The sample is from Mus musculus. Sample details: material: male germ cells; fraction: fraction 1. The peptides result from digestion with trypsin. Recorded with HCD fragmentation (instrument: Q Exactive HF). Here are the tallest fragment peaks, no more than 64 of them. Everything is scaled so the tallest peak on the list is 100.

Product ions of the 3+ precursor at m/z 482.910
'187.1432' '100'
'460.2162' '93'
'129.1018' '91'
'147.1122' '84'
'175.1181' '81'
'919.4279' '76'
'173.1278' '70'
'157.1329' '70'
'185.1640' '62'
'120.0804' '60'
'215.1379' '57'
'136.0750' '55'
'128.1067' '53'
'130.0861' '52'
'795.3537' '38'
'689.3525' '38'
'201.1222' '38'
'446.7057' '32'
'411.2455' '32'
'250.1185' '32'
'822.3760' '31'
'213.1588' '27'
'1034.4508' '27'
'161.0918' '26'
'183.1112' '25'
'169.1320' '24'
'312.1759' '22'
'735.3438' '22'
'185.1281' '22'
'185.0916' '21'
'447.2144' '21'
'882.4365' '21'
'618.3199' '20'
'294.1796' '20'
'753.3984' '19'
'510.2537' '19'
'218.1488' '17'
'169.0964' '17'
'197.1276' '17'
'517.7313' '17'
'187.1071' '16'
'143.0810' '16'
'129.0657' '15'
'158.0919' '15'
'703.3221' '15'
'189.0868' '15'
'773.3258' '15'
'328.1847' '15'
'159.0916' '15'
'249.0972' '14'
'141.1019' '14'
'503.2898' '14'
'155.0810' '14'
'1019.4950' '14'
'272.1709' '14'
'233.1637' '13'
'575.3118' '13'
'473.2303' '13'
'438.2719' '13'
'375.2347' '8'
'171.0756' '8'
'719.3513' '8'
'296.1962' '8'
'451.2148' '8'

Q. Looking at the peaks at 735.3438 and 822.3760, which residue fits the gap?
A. The gap equals 87.0322 and corresponds to serine (S), which has a residue mass of 87.0320.

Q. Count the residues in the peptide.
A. 13 residues in total.

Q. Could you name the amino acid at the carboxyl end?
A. K = lysine.

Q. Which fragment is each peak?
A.
147.11,y(1) +K
218.15,y(2) +A
447.21,y(4) +DN
575.31,y(5) +K
735.34,y(6) +C[Carbamidomethyl]
822.38,y(7) +S
919.43,y(8) +P
460.22,y(8)++
1034.45,y(9) +D
517.73,y(9)++
201.12,b(2) +VT
129.10,y(1)-H2O
130.09,y(1)-NH3
451.21,y(8)-H2O++
183.11,b(2)-H2O
296.20,b(3)-H2O
173.13,a(2)
328.18,int LVD

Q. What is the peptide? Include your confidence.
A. VTLVDPSC[Carbamidomethyl]KDNAK (firm)

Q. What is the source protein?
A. Melanoma-associated antigen B4 (Mageb4, A2A9R3), residues 368 to 380.

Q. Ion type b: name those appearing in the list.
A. b2.

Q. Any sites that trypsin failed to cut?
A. It contains 1, located after K9.

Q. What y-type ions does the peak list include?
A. y1, y2, y4, y5, y6, y7, y8 and y9.